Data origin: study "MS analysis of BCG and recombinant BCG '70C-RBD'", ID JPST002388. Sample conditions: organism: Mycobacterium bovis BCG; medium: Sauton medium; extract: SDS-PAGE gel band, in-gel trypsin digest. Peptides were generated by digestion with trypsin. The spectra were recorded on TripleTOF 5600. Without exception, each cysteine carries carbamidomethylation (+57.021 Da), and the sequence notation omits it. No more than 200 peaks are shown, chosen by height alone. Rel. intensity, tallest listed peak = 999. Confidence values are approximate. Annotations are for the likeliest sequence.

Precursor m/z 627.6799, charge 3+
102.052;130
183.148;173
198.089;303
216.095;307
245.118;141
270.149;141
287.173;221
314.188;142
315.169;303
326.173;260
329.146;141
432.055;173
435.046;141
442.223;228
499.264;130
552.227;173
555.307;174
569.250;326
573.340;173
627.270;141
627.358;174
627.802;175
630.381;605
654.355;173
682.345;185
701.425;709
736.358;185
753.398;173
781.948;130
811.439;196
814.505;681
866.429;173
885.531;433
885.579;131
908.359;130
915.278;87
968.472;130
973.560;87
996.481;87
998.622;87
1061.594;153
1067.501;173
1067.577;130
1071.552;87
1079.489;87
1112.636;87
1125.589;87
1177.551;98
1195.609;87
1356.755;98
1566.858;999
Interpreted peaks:
1566.858	y14
701.425	y6
814.505	y7
630.381	y5
885.531	y8
569.250	int(PIDEN)
216.095	b3
198.089	b3-H2O
315.169	b4
326.173	int(PID)
442.223	int(IAQE)
287.173	a4
682.345	int(PIDENL)
1067.501	b11
329.146	int(AQE)
102.052	immonium E
1356.755	y12
996.481	b10
998.622	y9
1112.636	y10
Candidate peptides:
  GSAVPIDENLAIAQELLK: 0.99
Monoisotopic mass: 1880.0255 Da